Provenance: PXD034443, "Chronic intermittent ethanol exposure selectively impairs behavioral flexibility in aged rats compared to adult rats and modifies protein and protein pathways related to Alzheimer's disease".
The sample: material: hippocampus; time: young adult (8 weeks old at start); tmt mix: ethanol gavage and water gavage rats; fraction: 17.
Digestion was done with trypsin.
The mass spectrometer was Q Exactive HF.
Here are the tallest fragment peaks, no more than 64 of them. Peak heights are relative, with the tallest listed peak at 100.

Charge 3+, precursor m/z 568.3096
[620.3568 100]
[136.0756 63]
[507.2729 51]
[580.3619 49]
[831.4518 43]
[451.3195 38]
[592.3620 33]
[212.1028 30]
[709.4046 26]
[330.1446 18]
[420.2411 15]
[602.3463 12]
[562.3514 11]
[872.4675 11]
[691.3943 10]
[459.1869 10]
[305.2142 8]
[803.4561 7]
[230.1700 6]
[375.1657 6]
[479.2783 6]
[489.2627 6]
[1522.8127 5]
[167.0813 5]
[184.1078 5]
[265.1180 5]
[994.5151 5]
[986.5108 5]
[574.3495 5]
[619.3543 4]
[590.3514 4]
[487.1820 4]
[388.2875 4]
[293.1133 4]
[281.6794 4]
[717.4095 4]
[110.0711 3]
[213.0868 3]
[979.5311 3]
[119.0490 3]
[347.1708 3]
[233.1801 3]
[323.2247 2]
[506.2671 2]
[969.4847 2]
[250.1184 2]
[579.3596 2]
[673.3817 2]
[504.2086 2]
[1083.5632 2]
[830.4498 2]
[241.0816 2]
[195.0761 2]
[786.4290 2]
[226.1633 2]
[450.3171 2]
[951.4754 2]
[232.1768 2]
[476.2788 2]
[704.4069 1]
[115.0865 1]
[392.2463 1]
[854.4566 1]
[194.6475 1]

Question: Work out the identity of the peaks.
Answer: 451.3195 y1, 226.1633 y1++, 580.3619 y2, 709.4046 y3, 872.4675 y4, 986.5108 y5, 1083.5632 y6, 420.2411 b1, 507.2729 b2, 620.3568 b3, 717.4095 b4, 831.4518 b5, 994.5151 b6, 562.3514 y2-H2O, 281.6794 y2-H2O++, 691.3943 y3-H2O, 854.4566 y4-H2O, 969.4847 y5-NH3, 489.2627 b2-H2O, 602.3463 b3-H2O, 392.2463 a1, 479.2783 a2, 592.3620 a3, 803.4561 a5, 184.1078 int(PN-CO), 212.1028 int(PN), 265.1180 int(YE-CO), 293.1133 int(YE), 375.1657 int(PNY), 504.2086 int(PNYE), 136.0756 imm Y, 305.2142 whole tag

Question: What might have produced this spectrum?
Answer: (tmtpro)-DSLPNYEEK(tmtpro), very high, 99%

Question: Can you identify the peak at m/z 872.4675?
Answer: The peak at m/z 872.4675 is y4: the last 4 residues (YEEK), charge 1+.

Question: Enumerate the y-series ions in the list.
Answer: y1, y2, y3, y4, y5 and y6.

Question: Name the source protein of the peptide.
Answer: Acireductone dioxygenase (Adi1, Q562C9), residues 72 to 80.